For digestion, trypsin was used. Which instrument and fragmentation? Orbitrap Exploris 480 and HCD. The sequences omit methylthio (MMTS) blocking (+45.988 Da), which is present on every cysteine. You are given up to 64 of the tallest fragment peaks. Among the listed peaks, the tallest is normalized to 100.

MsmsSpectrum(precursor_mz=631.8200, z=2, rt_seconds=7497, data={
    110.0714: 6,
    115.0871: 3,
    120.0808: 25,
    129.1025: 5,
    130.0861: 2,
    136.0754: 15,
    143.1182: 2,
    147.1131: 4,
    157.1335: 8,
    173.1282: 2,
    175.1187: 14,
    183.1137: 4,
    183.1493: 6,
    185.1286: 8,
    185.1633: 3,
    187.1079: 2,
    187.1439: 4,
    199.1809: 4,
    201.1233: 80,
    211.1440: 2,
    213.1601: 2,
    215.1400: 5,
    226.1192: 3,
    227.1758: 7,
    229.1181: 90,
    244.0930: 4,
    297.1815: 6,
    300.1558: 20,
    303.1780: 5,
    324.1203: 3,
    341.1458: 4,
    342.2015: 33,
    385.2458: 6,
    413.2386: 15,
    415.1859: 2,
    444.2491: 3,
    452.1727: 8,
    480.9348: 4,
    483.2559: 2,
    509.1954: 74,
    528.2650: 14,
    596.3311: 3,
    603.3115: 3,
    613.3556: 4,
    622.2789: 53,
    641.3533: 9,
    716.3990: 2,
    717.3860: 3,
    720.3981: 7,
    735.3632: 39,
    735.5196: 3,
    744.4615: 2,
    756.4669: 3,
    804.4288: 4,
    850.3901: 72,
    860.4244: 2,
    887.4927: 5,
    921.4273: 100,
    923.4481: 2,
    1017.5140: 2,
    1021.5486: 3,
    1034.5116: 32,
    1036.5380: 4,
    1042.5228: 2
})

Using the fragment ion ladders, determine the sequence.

The 2+ precursor at m/z 631.8200 corresponds to a neutral mass of 1261.625 Da.

We read the y series from the C-terminus, starting from water plus a proton (19.018):
y1 175.1187: +156.1009 = R
y2 303.1780: +128.0593 = Q
y3 452.1727: +148.9947 = C(+45.99)
y4 509.1954: +57.0227 = G
y5 622.2789: +113.0835 = L/I
y6 735.3632: +113.0843 = L/I
y7 850.3901: +115.0269 = D
y8 921.4273: +71.0372 = A
y9 1034.5116: +113.0843 = L/I
From: last y ion; to: whole peptide (MH+); difference: 228.12 = a gap, perhaps D + L/I, or E + V

b series (read from the N-terminus; start 1.007, a proton):
b2 229.1181: +228.1108 = a gap, perhaps D + L/I, or E + V, or M + P
b3 342.2015: +113.0834 = L/I
b4 413.2386: +71.0371 = A
b5 528.2650: +115.0264 = D
b6 641.3533: +113.0883 = L/I

Reading, N- to C-terminus: [gap 228.1108]LADLLGCQR (unresolved stretches are given as masses). Leu and Ile weigh the same, so both are written L.

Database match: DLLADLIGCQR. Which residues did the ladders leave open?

228.1108 Da is DL, whose residues add up to 228.111.
Calculated mass 1261.616 Da; observed 1261.625 Da.

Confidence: 99%
Assignments:
157.1335: internal LA-28
175.1187: y1
185.1286: internal LA
199.1809: internal LL-28
201.1233: a2
227.1758: internal LL
229.1181: b2
300.1558: internal LAD
303.1780: y2
342.2015: b3
385.2458: a4
413.2386: b4
452.1727: y3
509.1954: y4
528.2650: b5
613.3556: a6
622.2789: y5
641.3533: b6
735.3632: y6
850.3901: y7
921.4273: y8
1034.5116: y9